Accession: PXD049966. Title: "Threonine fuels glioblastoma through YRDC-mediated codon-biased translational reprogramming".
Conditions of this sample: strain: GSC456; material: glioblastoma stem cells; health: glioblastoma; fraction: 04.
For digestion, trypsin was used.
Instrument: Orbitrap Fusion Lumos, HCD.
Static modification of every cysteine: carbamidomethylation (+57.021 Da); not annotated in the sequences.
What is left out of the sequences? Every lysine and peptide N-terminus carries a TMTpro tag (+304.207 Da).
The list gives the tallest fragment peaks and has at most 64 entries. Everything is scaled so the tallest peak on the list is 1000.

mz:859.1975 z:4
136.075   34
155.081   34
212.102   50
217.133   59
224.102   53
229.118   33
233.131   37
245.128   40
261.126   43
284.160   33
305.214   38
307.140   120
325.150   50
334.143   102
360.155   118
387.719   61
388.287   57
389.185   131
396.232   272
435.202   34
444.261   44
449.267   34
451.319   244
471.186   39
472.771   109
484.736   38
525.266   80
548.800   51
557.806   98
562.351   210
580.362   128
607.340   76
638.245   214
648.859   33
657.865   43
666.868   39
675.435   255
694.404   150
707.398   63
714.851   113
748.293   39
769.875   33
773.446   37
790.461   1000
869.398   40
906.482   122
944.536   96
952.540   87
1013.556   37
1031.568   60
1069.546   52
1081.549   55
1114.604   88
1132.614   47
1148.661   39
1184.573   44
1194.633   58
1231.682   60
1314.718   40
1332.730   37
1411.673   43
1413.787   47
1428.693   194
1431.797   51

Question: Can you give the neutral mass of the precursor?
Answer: Taking the proton mass 1.00728 off the m/z and then multiplying by 4 gives 3432.761 Da.

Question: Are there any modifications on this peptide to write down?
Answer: Yes, as follows: oxidation on M15.

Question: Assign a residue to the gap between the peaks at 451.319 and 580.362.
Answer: Spacing 129.043 -> glutamate (E), residue mass 129.043.

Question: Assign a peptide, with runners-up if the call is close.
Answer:
  SGIIDPGSTVTVSVM(ox)LQPFDYDPNEK (confidence 0.99)

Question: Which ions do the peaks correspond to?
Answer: y1 (451.319) | y2 (580.362) | y3 (694.404) | y4^2+ (396.232) | y5 (906.482) | y6 (1069.546) | y7 (1184.573) | y9 (1428.693) | y9^2+ (714.851) | b2 (449.267) | b3 (562.351) | b4 (675.435) | b5 (790.461) | b7 (944.536) | b8 (1031.568) | b9 (1132.614) | b10 (1231.682) | b11 (1332.730) | b12 (1431.797) | y4-18 (773.446) | y4-17^2+ (387.719) | y9-17 (1411.673) | y10-18^2+ (769.875) | b8-18 (1013.556) | b9-18 (1114.604) | b11-18 (1314.718) | b12-18 (1413.787) | internal PG (155.081) | internal PN (212.102) | internal PF-28 (217.133) | internal ID (229.118) | internal M(ox)L-28 (233.131) | internal PF (245.128) | internal M(ox)L (261.126) | internal SVM(ox) (334.143) | internal PFD (360.155) | internal M(ox)LQ (389.185) | internal PFDYD (638.245) | immonium Y (136.075) | cleaved tag (305.214)

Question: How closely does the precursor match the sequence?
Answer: The expected m/z is 859.1978, making the error -0.3 ppm.

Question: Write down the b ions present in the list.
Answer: b2, b3, b4, b5, b7, b8, b9, b10, b11 and b12.

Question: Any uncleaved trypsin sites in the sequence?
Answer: Zero missed sites.